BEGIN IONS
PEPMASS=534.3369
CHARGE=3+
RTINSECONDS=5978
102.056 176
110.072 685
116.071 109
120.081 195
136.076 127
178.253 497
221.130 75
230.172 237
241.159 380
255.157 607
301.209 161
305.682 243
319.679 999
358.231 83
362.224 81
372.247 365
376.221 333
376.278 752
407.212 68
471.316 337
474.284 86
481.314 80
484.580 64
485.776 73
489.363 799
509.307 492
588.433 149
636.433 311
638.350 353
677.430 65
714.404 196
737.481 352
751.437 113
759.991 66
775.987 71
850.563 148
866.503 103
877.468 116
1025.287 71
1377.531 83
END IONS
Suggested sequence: [TMT6plex]-AAHELLTFLK[TMT6plex] [0.99]
Formula: C70[13C]8H127N15[15N]2O18; Share of listed intensity explained: 70%; Cleavages seen: 9 of 9; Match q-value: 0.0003; Protein match: Transcriptional regulator, LysR family (Dhaf_0898, B8FY74); Residues: 279-288; Measured neutral mass: 1599.989 Da; Peptide ends: one end was not made by the enzyme
Peak annotations:
y_1	376.278
y_2	489.363
y_3	636.433
y_4	737.481
y_5	850.563
b_1	301.209
b_2	372.247
b_3	509.307
b_3(2+)	255.157
b_4	638.350
b_4(2+)	319.679
b_5	751.437
b_5(2+)	376.221
b_7-H2O(2+)	474.284
a_3	481.314
imm(E)	102.056
imm(H)	110.072
imm(F)	120.081
tag ion	230.172

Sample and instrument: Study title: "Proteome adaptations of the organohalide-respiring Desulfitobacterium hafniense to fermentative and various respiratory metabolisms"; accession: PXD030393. The sample comes from Desulfitobacterium hafniense DCB-2. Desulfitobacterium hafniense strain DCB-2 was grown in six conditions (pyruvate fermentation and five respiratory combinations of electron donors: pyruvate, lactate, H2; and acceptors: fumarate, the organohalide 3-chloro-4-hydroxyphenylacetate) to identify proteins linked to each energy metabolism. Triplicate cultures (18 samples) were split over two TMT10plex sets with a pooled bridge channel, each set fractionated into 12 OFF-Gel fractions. Sample conditions: strain: DCB-2; material: cells; extract: OFF-Gel peptide fraction; fraction: 09. Proteins were proteolysed with trypsin. Note that the data were acquired on Orbitrap Fusion Lumos with HCD fragmentation.